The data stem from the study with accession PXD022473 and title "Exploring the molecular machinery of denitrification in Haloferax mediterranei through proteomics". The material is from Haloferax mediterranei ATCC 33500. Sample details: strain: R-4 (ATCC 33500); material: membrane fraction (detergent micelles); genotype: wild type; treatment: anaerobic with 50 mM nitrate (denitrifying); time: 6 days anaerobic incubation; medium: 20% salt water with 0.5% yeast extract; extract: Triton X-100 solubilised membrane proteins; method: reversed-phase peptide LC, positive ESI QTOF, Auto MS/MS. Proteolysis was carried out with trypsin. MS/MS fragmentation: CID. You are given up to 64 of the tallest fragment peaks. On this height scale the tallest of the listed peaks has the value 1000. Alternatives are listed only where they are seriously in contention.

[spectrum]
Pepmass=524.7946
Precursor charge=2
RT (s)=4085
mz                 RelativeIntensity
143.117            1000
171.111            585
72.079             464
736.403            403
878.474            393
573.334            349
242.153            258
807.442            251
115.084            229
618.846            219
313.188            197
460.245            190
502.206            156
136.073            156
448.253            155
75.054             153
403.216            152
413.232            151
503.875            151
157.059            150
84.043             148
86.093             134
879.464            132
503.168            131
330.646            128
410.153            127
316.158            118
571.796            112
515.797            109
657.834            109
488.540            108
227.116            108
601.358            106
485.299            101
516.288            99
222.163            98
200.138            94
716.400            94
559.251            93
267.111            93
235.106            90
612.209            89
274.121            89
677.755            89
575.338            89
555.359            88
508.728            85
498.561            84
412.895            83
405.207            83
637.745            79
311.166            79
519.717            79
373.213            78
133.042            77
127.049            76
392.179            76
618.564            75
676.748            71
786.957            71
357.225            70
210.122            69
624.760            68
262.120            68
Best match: GIAAYLDAVR
Reliability: very strong
Next best: none
Calculated monoisotopic mass: 1047.5713 Da
Precursor error: +3.2 ppm
Matched intensity: 46%
Bond coverage: 5 of 9
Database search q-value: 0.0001
Species: Haloferax mediterranei
Peak labels: {"72.079": "imm. V", "136.073": "imm. Y", "143.117": "a2", "171.111": "b2", "235.106": "int. AY", "242.153": "b3", "313.188": "b4", "460.245": "y4", "515.797": "p-18^2", "516.288": "p-17^2", "573.334": "y5", "736.403": "y6", "807.442": "y7", "878.474": "y8"}